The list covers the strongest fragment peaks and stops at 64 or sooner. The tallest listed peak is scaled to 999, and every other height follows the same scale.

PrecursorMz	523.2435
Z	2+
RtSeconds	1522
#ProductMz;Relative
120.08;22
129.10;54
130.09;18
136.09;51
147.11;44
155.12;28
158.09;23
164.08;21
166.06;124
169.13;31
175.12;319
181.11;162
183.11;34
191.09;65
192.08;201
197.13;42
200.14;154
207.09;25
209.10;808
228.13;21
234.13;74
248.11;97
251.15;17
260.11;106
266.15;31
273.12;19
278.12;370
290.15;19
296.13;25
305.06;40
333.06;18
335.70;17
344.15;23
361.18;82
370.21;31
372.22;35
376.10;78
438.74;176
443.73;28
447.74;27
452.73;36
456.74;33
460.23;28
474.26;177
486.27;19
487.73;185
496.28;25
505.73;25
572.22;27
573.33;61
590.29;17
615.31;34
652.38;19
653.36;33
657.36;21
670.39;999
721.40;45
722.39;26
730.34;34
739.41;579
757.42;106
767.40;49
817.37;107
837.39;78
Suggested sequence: AHS[Phospho]PVIADR (0.99)
Modified residues: phosphorylation on S3
Molecular formula: C41H69N14O16P
Theoretical neutral mass: 1044.4754 Da
Precursor error: -2.8 ppm
Bonds covered: 8 of 8
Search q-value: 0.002
Protein's organism: Marchantia polymorpha
Fragment annotation: 158.09 = y1-NH3, 169.13 = int. PV-CO, 175.12 = y1, 181.11 = a2, 191.09 = b2-H2O, 197.13 = int. PV, 209.10 = b2, 273.12 = y2-NH3, 278.12 = b3-H3PO4, 290.15 = y2, 305.06 = int. HS[Phospho], 335.70 = y6^2, 344.15 = y3-NH3, 361.18 = y3, 370.21 = y7-H3PO4^2, 376.10 = b3, 438.74 = y8-H3PO4^2, 487.73 = y8^2, 496.28 = int. PVIAD, 572.22 = b5, 573.33 = y5, 652.38 = y6-H2O, 653.36 = y6-NH3, 670.39 = y6, 739.41 = y7-H3PO4, 837.39 = y7

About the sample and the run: Species: Marchantia polymorpha. Enzyme: trypsin. The instrument in this experiment was Orbitrap Exploris 480; ions were fragmented by HCD.